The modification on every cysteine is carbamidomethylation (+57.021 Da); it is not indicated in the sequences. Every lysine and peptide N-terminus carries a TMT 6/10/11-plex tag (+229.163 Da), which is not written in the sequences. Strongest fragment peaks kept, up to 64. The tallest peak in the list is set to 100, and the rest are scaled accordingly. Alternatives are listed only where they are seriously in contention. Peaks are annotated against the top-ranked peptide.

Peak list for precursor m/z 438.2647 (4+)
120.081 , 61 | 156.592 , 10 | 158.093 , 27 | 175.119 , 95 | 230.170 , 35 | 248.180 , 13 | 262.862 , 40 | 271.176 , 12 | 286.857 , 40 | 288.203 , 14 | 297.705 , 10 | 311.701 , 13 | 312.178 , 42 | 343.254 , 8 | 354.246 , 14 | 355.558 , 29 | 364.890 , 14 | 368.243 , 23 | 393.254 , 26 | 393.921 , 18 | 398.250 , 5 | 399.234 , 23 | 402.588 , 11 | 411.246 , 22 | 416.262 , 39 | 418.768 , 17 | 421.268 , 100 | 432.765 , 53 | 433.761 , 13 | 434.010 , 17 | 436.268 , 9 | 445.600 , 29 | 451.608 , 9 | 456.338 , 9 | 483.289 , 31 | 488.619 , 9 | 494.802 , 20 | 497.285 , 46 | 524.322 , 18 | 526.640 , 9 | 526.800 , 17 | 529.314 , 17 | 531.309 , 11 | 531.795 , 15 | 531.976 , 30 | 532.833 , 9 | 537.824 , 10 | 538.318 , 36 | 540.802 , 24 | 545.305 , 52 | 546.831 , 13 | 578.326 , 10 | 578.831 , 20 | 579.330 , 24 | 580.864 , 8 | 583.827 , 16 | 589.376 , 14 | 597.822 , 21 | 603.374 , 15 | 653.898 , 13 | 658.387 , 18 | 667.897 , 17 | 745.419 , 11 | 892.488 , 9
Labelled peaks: [(120.081, "Imm-F"), (158.093, "y1-NH3"), (175.119, "y1"), (230.170, "whole tag"), (271.176, "y2-NH3"), (286.857, "b3+++"), (288.203, "y2"), (364.890, "b5+++"), (398.250, "y3-H2O"), (399.234, "y3-NH3"), (402.588, "b6+++"), (416.262, "y3"), (421.268, "b3-NH3++"), (433.761, "parent-H2O++++"), (434.010, "parent-NH3++++"), (445.600, "b7+++"), (494.802, "b4-NH3++"), (537.824, "b5-H2O++"), (538.318, "b5-NH3++"), (545.305, "y4"), (546.831, "b5++"), (603.374, "b6++"), (658.387, "y5"), (667.897, "b7++"), (745.419, "y6"), (892.488, "y7")]
Assignment: KRDFSLEQLR
Reliability: 99%
PTMs: only the fixed ones
Chemical formula: C72[13C]8H134N20[15N]2O21
Calculated mass: 1749.0303 Da
Bonds covered: 7 of 9
Protein: Membrane-associated progesterone receptor component 2 (PGRMC2, O15173)
Location: 100-109
Species: Homo sapiens

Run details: Species of origin: Homo sapiens. Recorded for this sample: material: lung tissue; clinical group: never-smoker lung adenocarcinoma without EGFR or ALK alteration; extract: tryptic peptides, high-pH reversed-phase fraction, global proteome; fraction: 10. Cleavage enzyme: trypsin. Note that the data were acquired on Q Exactive with HCD fragmentation.